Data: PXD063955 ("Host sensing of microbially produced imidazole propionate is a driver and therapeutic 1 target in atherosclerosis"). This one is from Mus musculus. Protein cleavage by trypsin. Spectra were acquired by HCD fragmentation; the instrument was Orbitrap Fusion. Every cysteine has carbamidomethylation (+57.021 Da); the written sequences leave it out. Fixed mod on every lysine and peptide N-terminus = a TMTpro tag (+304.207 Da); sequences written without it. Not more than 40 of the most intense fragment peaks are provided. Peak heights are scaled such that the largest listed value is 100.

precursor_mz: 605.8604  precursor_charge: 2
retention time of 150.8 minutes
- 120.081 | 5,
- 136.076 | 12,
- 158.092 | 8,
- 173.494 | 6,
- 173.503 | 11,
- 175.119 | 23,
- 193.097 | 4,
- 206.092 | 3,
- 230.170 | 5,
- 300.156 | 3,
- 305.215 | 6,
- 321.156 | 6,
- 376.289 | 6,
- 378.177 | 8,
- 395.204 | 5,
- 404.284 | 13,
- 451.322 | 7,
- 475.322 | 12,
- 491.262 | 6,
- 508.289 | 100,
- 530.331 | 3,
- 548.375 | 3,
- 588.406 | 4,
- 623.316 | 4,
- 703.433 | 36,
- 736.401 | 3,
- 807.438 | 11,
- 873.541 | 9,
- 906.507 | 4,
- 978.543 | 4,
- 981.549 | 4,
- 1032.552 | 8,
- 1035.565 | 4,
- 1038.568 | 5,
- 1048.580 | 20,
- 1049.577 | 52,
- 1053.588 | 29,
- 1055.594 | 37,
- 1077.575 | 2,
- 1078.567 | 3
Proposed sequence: VAIDLGYR (99%)
Modifications: only the fixed ones; Calculated mass: 1209.7042 Da; Error: +1.7 ppm; Explained intensity: 55%; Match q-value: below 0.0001; Observed mass: 1209.706 Da; Order taken from the database: none
Annotation:
- 120.081 | 5 = ?,
- 136.076 | 12 = imm(Y),
- 158.092 | 8 = y1-NH3,
- 173.494 | 6 = ?,
- 173.503 | 11 = ?,
- 175.119 | 23 = y1,
- 193.097 | 4 = ?,
- 206.092 | 3 = ?,
- 230.170 | 5 = ?,
- 300.156 | 3 = internal AID,
- 305.215 | 6 = cleaved tag,
- 321.156 | 6 = y2-NH3,
- 376.289 | 6 = a1,
- 378.177 | 8 = y3-NH3,
- 395.204 | 5 = y3,
- 404.284 | 13 = b1,
- 451.322 | 7 = ?,
- 475.322 | 12 = b2,
- 491.262 | 6 = y4-NH3,
- 508.289 | 100 = y4,
- 530.331 | 3 = ?,
- 548.375 | 3 = ?,
- 588.406 | 4 = b3,
- 623.316 | 4 = y5,
- 703.433 | 36 = b4,
- 736.401 | 3 = y6,
- 807.438 | 11 = y7,
- 873.541 | 9 = b6,
- 906.507 | 4 = ?,
- 978.543 | 4 = ?,
- 981.549 | 4 = ?,
- 1032.552 | 8 = ?,
- 1035.565 | 4 = ?,
- 1038.568 | 5 = ?,
- 1048.580 | 20 = ?,
- 1049.577 | 52 = ?,
- 1053.588 | 29 = ?,
- 1055.594 | 37 = ?,
- 1077.575 | 2 = ?,
- 1078.567 | 3 = ?